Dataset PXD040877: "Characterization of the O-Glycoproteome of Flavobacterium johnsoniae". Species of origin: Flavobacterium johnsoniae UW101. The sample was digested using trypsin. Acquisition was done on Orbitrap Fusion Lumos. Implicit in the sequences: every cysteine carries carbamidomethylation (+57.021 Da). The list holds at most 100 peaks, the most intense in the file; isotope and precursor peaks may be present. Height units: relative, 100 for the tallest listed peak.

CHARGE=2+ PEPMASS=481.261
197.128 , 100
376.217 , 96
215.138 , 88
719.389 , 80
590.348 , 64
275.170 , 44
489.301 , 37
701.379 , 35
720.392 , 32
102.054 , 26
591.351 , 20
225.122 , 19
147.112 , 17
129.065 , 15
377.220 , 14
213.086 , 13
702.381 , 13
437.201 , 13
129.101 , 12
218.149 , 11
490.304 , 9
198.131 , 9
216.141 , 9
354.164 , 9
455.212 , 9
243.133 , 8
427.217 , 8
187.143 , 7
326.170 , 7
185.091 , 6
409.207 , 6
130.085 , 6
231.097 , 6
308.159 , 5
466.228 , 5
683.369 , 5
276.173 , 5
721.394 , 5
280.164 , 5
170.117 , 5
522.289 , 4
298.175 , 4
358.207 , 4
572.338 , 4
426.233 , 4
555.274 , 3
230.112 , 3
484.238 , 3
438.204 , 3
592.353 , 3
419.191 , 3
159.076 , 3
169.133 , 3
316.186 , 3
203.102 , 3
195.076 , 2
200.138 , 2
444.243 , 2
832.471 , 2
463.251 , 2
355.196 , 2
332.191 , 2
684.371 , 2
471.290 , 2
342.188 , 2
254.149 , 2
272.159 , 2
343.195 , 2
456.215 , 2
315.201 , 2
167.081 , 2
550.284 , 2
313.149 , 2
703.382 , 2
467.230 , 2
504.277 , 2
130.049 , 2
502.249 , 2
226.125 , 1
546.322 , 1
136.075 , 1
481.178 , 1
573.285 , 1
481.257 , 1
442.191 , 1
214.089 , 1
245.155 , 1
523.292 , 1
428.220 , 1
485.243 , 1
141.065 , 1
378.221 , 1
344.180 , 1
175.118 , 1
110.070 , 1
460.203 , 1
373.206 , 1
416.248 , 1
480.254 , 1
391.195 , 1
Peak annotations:
| m/z | ion |
|---|---|
| 147.112 | y1 |
| 218.149 | y2 |
| 275.170 | y3 |
| 376.217 | y4 |
| 489.301 | y5 |
| 245.155 | y5²⁺ |
| 590.348 | y6 |
| 719.389 | y7 |
| 832.471 | y8 |
| 243.133 | b2 |
| 129.101 | y1-H2O |
| 130.085 | y1-NH3 |
| 200.138 | y2-H2O |
| 358.207 | y4-H2O |
| 471.290 | y5-H2O |
| 572.338 | y6-H2O |
| 701.379 | y7-H2O |
| 225.122 | b2-H2O |
| 354.164 | b3-H2O |
| 455.212 | b4-H2O |
| 102.054 | a1 |
| 215.138 | a2 |
| 344.180 | a3 |
| 129.065 | GA internal |
| 141.065 | TG-H2O internal |
| 159.076 | TG internal |
| 203.102 | ET-CO internal |
| 213.086 | ET-H2O internal |
| 230.112 | TGA internal |
| 231.097 | ET internal |
| 254.149 | ITG-H2O internal |
| 272.159 | ITG internal |
| 298.175 | TIT-H2O internal |
| 316.186 | TIT internal |
| 343.195 | ITGA internal |
| 373.206 | TITG internal |
| 214.089 | ET-H2O internal iso1 |
| 216.141 | a2 iso1 |
| 226.125 | b2-H2O iso1 |
| 276.173 | y3 iso1 |
| 377.220 | y4 iso1 |
| 378.221 | y4 iso2 |
| 456.215 | b4-H2O iso1 |
| 490.304 | y5 iso1 |
| 591.351 | y6 iso1 |
| 592.353 | y6 iso2 |
| 702.381 | y7-H2O iso1 |
| 703.382 | y7-H2O iso2 |
| 720.392 | y7 iso1 |
| 721.394 | y7 iso2 |
Assignment: EIETITGAK
ID confidence: high
Modified residues: none | Elemental formula: C41H72N10O16 | Backbone bonds with an ion: 8 of 8 | Protein match: Alanine--tRNA ligase (alaS, A5FIP9) | Position in protein: 264-272 | Species: Flavobacterium johnsoniae | Measured neutral mass: 960.507 Da | Order not shown by the fragments: none